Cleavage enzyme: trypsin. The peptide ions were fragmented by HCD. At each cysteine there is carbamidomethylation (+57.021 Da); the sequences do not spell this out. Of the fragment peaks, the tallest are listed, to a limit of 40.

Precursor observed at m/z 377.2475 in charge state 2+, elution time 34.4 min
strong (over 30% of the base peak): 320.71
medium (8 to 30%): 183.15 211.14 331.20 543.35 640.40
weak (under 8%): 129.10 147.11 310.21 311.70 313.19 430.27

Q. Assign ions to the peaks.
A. 147.11 y1 | 331.20 y3 | 430.27 y4 | 543.35 y5 | 640.40 y6 | 320.71 y6^2 | 211.14 b2 | 129.10 y1-H2O | 313.19 y3-H2O | 311.70 y6-H2O^2 | 183.15 a2 | 310.21 internal-PLV

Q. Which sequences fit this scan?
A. IPLVPSK (prob. 0.95)

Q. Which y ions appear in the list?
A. y1, y3, y4, y5 and y6.

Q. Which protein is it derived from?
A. DNA-binding protein RFX5 (RFX5, P48382), residues 558 to 564 (other genes whose proteins hold it: 1).

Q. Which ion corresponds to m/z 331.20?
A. The ion y3 gives the peak at m/z 331.20; it corresponds to the last 3 residues (PSK), charge 1+.

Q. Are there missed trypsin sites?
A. None present.